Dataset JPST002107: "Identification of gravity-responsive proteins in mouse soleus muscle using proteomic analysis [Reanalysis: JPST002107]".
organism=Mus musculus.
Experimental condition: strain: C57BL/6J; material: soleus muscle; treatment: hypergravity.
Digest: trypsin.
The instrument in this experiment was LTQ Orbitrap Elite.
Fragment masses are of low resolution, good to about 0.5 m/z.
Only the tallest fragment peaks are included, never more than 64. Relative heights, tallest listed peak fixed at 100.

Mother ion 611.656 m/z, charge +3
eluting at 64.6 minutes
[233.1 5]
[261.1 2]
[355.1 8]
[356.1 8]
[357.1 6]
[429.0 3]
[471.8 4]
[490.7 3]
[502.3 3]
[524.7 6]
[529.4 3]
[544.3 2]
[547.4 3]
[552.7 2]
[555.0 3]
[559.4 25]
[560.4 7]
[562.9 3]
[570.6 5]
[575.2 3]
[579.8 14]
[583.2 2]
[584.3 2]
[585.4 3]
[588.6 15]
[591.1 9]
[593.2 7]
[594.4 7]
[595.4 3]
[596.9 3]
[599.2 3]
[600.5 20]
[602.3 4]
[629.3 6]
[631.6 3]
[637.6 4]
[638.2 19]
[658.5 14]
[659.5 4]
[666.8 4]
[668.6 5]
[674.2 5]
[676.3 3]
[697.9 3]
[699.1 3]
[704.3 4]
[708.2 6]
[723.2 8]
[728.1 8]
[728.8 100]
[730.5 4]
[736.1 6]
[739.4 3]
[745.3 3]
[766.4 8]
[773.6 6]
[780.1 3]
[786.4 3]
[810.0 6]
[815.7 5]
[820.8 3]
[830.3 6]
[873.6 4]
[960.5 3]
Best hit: [Carbamidomethyl]-TGEC[Carbamidomethyl]KITLSQVGDVLR
P(correct): 0.40
Alternative assignments: TGEC[Carbamidomethyl]K[Carbamidomethyl]ITLSQVGDVLR 0.20; TGE[Carbamidomethyl]C[Carbamidomethyl]KITLSQVGDVLR 0.10
Too few site-determining ions to place the modification firmly.
Neutral mass: 1831.946 Da
Interpreted peaks (first sequence):
* 502.3 = y4
* 544.3 = y10++
* 559.4 = y5
* 560.4 = y5 13C
* 579.8 = b10-NH3++ or b10-H2O++
* 588.6 = b10++
* 638.2 = b11++
* 658.5 = y6
* 659.5 = y6 13C
* 728.1 = b6-H2O
* 786.4 = y7
* 873.6 = y8
* 960.5 = b8